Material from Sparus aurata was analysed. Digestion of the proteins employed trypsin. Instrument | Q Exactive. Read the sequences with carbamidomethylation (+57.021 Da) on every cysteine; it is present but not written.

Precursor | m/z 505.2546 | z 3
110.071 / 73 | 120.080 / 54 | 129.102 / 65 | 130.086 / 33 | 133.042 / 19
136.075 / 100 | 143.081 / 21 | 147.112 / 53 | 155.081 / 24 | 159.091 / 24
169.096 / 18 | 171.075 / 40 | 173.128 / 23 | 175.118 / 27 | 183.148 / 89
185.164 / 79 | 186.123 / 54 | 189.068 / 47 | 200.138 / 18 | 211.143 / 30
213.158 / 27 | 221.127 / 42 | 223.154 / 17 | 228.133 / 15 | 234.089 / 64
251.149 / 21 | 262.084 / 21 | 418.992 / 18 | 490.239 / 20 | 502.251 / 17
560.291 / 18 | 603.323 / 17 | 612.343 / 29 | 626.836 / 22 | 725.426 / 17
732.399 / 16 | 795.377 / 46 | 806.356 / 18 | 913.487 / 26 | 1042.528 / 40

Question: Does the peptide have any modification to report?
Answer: No.

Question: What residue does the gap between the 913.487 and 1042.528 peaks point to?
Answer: Subtraction gives 129.041, which matches the residue mass of glutamate (E) (129.043).

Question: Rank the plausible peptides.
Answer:
1. CTPIEGMLSHQLK (prob. 0.99)

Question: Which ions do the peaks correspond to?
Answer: 110.071 (imm(H)), 129.102 (y1-H2O), 234.089 (a2), 147.112 (y1), 1042.528 (y9), 130.086 (y1-NH3), 612.343 (y5), 913.487 (y8), 626.836 (y11++), 262.084 (b2), 133.042 (a1), 725.426 (y6)